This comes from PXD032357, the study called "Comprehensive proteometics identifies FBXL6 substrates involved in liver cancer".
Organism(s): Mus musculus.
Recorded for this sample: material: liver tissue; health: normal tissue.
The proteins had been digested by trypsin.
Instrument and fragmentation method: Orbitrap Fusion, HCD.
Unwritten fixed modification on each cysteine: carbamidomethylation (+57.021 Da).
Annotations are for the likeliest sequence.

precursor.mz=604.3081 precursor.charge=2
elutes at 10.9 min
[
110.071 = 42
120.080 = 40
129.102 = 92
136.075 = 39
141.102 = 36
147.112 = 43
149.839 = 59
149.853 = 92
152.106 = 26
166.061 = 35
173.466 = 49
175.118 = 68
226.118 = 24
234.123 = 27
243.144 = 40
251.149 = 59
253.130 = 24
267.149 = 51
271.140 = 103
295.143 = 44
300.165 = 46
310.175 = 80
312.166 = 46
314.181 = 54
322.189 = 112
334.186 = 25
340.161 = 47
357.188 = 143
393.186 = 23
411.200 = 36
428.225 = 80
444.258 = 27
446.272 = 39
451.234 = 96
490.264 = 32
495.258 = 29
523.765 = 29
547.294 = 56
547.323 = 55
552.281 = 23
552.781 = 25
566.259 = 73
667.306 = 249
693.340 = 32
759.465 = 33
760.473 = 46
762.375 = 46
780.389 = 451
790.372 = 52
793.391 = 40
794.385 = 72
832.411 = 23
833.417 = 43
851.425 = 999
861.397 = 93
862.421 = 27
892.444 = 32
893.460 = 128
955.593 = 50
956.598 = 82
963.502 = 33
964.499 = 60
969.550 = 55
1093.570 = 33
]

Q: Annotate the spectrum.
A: y7+ (851.425); y6+ (780.389); y5+ (667.306); b2+ (357.188); y2+ (322.189); y3+ (451.234); b3+ (428.225); y4+ (566.259); y1+ (175.118); y8++ (547.294); int. K(+114.04)A (314.181); b2-NH3+ (340.161); y6-H2O+ (762.375); y7-H2O+ (833.417); imm F (120.080); b3-NH3+ (411.200); y8+ (1093.570)

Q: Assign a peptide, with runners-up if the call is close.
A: NK(+114.04)ALTDEFR - 99%

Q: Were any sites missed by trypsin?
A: No.

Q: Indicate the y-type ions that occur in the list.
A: y1, y2, y3, y4, y5, y6, y7 and y8.

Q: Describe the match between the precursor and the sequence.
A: The m/z should be 604.3069 in theory, so the error is +1.9 ppm.